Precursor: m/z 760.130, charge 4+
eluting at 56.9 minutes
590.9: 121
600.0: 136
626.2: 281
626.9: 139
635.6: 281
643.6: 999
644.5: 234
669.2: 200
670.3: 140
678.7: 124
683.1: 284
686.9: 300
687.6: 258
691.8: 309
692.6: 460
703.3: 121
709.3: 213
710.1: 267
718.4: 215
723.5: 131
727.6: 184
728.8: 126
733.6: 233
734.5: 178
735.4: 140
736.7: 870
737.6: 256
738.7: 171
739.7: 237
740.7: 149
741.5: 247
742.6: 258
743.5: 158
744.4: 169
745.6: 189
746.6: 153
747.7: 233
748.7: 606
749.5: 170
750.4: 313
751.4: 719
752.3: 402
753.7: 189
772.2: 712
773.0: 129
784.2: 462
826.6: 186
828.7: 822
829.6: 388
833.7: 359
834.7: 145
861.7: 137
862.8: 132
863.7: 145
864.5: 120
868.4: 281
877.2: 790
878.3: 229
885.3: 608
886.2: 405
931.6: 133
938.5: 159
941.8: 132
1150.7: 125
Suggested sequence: SHPSESLDTDSLLIAVSSQHTVNTELEK
ID confidence: 90%
Mods: none; Molecular formula: C128H209N35O50; Calculated monoisotopic mass: 3036.4888 Da; Share of listed intensity explained: 34%; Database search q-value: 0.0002; From protein: Histone-lysine N-methyltransferase 2C (KMT2C, Q8NEZ4); Protein positions: 590-617; Taxon: Homo sapiens
Peak annotations:
643.6 y11++
686.9 y12++
772.2 y14++
828.7 y15++
885.3 y16++
941.8 y17++
1150.7 y21++
691.8 b13++
748.7 b14++
784.2 b15++
833.7 b16++
877.2 b17++

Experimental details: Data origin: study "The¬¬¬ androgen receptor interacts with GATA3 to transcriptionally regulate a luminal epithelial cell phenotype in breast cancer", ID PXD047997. The specimen is from Homo sapiens. Enzymatic digestion was performed using trypsin. Fragmentation was carried out by CID, with LTQ Orbitrap Velos as the instrument. Fragments were measured at unit resolution, so match them within 0.5 m/z.